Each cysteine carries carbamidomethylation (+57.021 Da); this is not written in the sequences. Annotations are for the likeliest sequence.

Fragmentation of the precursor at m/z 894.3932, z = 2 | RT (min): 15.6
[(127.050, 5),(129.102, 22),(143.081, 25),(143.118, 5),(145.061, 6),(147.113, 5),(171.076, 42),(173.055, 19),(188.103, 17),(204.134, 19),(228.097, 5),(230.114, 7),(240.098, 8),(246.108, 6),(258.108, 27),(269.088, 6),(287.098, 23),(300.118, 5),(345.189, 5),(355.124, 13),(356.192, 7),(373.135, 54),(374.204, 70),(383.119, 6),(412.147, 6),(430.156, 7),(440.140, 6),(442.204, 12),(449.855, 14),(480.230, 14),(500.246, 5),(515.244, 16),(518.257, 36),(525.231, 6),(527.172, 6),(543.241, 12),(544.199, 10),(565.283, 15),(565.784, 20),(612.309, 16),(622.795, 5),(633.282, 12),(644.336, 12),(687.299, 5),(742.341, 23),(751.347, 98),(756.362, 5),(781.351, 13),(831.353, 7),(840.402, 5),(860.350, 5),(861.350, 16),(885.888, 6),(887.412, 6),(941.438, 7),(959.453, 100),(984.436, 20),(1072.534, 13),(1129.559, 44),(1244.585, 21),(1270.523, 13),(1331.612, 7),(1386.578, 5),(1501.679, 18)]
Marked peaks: 129.102: y1-H2O; 143.081: int(P[+15.9949]G-CO); 145.061: a2; 147.113: y1; 171.076: int(P[+15.9949]G); 173.055: b2; 204.134: y2; 228.097: int(NP[+15.9949]); 240.098: int(P[+15.9949]GS-H2O); 258.108: int(P[+15.9949]GS); 269.088: b3-H2O; 287.098: b3; 356.192: y4-H2O; 373.135: int(P[+15.9949]GSD); 374.204: y4; 383.119: b4-NH3; 430.156: int(P[+15.9949]GSDG); 440.140: b5-NH3; 442.204: int(P[+15.9949]GRD); 480.230: y10^2+; 500.246: y6-H2O; 518.257: y6; 527.172: b6-NH3; 543.241: int(P[+15.9949]GSDGL); 544.199: b6; 565.283: y12^2+; 565.784: y12^2+ iso1; 622.795: y13^2+; 633.282: y7; 742.341: y16-H2O^2+; 751.347: y16^2+; 941.438: y10-H2O; 959.453: y10; 1072.534: y11; 1129.559: y12; 1244.585: y13; 1270.523: b13; 1331.612: y14; 1501.679: y16
Candidate: DGNP[+15.9949]GSDGLP[+15.9949]GRDGSP[+15.9949]GGK
Chance of being right: 75%
Precursor neutral mass: 1786.772 Da

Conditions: Sample from Homo sapiens. Conditions of this sample: material: normal palmar fascia explant tissue; clinical group: normal (carpal tunnel surgery control). Enzymatic digestion was performed using trypsin. The data come from Q Exactive.